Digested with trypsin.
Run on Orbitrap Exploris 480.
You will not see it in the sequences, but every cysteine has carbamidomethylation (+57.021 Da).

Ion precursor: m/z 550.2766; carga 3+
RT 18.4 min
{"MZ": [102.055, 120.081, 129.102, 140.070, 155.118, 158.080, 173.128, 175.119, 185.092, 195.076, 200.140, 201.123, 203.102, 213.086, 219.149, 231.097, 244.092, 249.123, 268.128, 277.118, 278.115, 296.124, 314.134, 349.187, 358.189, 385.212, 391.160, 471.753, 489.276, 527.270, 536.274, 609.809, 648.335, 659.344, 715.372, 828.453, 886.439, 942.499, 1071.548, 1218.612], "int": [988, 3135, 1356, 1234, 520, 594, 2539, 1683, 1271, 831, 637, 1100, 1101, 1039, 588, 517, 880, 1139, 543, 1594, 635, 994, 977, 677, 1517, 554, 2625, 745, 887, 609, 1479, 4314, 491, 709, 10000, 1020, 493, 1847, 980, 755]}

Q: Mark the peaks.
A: y(1) +R (175.119); y(4) +KAD (489.276); y(6) +PE (715.372); y(6)^2 (358.189); y(7) +L (828.453); y(8) +N (942.499); y(8)^2 (471.753); y(9) +E (1071.548); y(9)^2 (536.274); y(10) +F (1218.612); y(10)^2 (609.809); y(11)^2 +V (659.344); b(2) +ET (231.097); y(6)-H2O^2 (349.187); y(9)-H2O^2 (527.270); b(2)-H2O (213.086); b(3)-H2O (314.134); a(1) (102.055); a(2) (203.102); int(TV-CO) (173.128); int(KA) (200.140); int(TV) (201.123); int(EN) (244.092); int(FE-CO) (249.123); int(FE) (277.118); int(FEN) (391.160); imm(F) (120.081)

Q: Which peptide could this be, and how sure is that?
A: ETTVFENLPEKADR [high, 99%]

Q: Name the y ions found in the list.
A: y1, y4, y6, y7, y8, y9, y10 and y11.

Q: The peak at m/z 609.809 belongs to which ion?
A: The peak at m/z 609.809 belongs to y(10)^2, i.e. the last 10 residues (FENLPEKADR), charge 2+.